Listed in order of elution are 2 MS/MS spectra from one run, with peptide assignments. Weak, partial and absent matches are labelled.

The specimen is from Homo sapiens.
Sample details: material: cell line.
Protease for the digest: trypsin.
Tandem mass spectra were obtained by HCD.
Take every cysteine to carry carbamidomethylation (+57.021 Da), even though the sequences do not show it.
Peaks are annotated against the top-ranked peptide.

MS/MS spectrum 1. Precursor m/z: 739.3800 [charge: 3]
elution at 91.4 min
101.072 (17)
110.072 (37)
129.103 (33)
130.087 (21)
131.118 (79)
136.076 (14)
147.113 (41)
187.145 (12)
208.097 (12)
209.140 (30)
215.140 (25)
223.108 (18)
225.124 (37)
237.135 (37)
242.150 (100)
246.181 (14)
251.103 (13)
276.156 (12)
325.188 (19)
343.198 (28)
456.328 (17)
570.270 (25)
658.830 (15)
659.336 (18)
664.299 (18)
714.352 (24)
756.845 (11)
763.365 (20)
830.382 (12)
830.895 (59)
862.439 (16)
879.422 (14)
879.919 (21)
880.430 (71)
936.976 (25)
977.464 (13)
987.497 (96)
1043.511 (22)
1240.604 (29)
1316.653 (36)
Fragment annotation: 147.113: y_1 +K; 276.156: y_2 +E; 664.299: y_5 +EQM; 763.365: y_6 +V; 862.439: y_7 +V; 977.464: y_8 +D; 1316.653: y_11 +PNK; 658.830: y_11²⁺; 830.895: y_14²⁺ +SEQ; 880.430: y_15²⁺ +V; 936.976: y_16²⁺ +L; 987.497: y_17²⁺ +T; 242.150: b_2 +LQ; 343.198: b_3 +T; 129.103: y_1-H2O; 130.087: y_1-NH3; 714.352: y_12-NH3²⁺; 225.124: b_2-NH3; 325.188: b_3-H2O; 187.145: int(TL-CO); 215.140: int(TL); 101.072: Imm-Q; 659.336: y_11²⁺ M+1
Best hit: LQTLVSEQPNKDVVEQMEK with an M+1 precursor (confidence 90%)

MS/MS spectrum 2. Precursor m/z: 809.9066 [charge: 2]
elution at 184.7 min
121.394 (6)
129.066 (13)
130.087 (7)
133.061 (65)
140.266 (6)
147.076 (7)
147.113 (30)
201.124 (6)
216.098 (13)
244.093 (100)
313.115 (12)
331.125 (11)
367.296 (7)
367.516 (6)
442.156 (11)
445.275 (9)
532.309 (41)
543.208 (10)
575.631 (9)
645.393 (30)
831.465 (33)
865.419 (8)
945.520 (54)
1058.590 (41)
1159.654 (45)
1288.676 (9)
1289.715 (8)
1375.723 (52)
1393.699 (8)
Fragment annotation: 147.113: y_1 +K; 445.275: y_4 +NAI; 532.309: y_5 +S; 645.393: y_6 +L; 831.465: y_7 +W; 945.520: y_8 +N; 1058.590: y_9 +L; 1159.654: y_10 +T; 1288.676: y_11 +E; 1375.723: y_12 +S; 244.093: b_2 +N(deam)Q; 331.125: b_3 +S; 130.087: y_1-NH3; 313.115: b_3-H2O; 442.156: b_4-H2O; 543.208: b_5-H2O; 216.098: a_2; 201.124: int(LS)
Best hit: N(deam)QSETLNWLSNAIK (confidence 80%); or NQ(deam)SETLNWLSNAIK (confidence 20%)